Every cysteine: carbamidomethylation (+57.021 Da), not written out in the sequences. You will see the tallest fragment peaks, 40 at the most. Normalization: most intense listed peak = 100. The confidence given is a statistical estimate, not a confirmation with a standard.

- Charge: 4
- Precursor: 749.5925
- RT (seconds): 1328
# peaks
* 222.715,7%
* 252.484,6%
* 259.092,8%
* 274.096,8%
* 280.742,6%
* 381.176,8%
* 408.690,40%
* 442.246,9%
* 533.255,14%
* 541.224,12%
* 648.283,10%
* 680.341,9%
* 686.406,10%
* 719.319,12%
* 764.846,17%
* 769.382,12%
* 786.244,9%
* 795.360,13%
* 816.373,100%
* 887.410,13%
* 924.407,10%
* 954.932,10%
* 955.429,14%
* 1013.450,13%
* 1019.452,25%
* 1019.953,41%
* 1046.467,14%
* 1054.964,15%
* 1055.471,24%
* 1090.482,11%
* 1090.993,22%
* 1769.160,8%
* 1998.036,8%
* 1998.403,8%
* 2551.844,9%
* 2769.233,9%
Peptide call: KPEQTGGAEDTEERPPGEEAAPADQEEK (prob. 0.90)
Molecular formula: C122H191N35O53 | Bond coverage: 10 of 27 | Species: Sparus aurata | Order not fixed by the main ion series: K1-A8, E9-D10, T11-R14, P15-E18, Q25-K28
What each peak is: 816.37 y7, 1019.95 b19²⁺+i, 408.69 y7²⁺, 1019.45 b19²⁺, 1055.47 b20²⁺+i, 1090.99 b21²⁺+i, 764.85 b14²⁺, 1054.96 b20²⁺, 533.26 y4, 955.43 b18²⁺+i, 1046.47 b20-NH3²⁺, 1013.45 b10, 887.41 y8, 769.38 b8, 541.22 internal PADQE, 719.32 y6, 1090.48 b21²⁺, 648.28 y5, 954.93 b18²⁺, 680.34 b7-H2O, 259.09 internal EE, 381.18 internal PPGE

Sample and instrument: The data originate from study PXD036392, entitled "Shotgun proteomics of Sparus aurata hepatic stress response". Origin (species): Sparus aurata. Conditions of this sample: material: liver; trial: overcrowding; time: 54 days. Proteins were proteolysed with trypsin. The spectra were recorded on Q Exactive.